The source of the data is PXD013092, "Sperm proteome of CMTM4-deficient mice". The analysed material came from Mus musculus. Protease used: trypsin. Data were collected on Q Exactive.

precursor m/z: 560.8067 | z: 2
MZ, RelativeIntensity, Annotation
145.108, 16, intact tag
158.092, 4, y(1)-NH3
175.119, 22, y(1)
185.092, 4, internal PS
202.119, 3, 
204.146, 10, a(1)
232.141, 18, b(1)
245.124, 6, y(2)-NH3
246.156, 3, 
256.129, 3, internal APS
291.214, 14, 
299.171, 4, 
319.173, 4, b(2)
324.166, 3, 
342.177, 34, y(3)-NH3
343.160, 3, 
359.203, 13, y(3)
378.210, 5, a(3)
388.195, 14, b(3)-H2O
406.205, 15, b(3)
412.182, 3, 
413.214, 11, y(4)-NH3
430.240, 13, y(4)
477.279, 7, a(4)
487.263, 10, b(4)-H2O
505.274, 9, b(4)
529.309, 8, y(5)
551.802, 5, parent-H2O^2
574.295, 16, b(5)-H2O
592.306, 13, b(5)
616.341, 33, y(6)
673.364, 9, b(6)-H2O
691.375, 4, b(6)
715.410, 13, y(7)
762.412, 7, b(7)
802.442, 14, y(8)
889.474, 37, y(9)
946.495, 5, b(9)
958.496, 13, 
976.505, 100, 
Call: [+144.1021]-SSSVSVAPSR - 99%
Modifications: an iTRAQ 4-plex tag on the N-terminus
Chemical formula: C43[13C]3H81N14[15N]O17
Share of listed intensity explained: 72%
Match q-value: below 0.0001
Protein: Outer dynein arm-docking complex subunit 2 (Odad2, B2RY50)
Location: 392-401
Organism: Mus musculus
Order not shown by the fragments: P8-S9